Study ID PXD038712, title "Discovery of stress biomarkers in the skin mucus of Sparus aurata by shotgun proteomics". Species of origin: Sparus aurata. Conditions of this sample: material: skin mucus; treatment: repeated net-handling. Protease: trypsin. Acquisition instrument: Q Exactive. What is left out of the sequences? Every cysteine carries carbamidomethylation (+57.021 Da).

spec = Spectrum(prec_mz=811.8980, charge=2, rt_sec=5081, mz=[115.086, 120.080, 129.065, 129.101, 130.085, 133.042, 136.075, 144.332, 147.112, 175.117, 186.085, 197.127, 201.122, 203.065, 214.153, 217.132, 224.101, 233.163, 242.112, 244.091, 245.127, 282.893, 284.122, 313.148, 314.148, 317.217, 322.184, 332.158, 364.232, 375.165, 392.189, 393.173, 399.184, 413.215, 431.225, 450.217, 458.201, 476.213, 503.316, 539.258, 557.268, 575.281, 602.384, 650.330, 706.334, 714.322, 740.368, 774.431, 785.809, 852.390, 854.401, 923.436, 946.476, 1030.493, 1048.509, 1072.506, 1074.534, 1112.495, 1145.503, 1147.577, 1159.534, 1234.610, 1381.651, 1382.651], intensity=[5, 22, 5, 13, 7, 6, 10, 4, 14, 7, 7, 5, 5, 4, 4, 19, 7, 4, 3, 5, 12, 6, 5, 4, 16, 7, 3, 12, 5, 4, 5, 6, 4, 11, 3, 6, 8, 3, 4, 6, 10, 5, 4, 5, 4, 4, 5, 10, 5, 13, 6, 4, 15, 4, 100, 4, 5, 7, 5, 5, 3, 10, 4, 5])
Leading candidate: GSPFSVPVSDTVDSTK (prob. 0.99)
PTMs: none
Chemical formula: C70H111N17O27
Neutral mass: 1621.781 Da
Residues the ladder does not order: G1-P3, P7-V8, S9-D10, T11-V12, D13-T15
Ion assignments:
120.080	F immonium
129.101	y1-H2O
130.085	y1-NH3
147.112	y1
197.127	int(VP)
201.122	int(TV)
203.065	int(SD)
217.132	int(PF-CO)
224.101	b3-H2O
242.112	b3
245.127	int(PF)
314.148	int(SPF-H2O)
332.158	int(SPF)
399.184	int(PVSD)
431.225	int(PFSV)
450.217	y4
458.201	b5-H2O
476.213	b5
557.268	b6-H2O
575.281	b6
650.330	y6
852.390	y8
1030.493	y10-H2O
1048.509	y10
1147.577	y11
1234.610	y12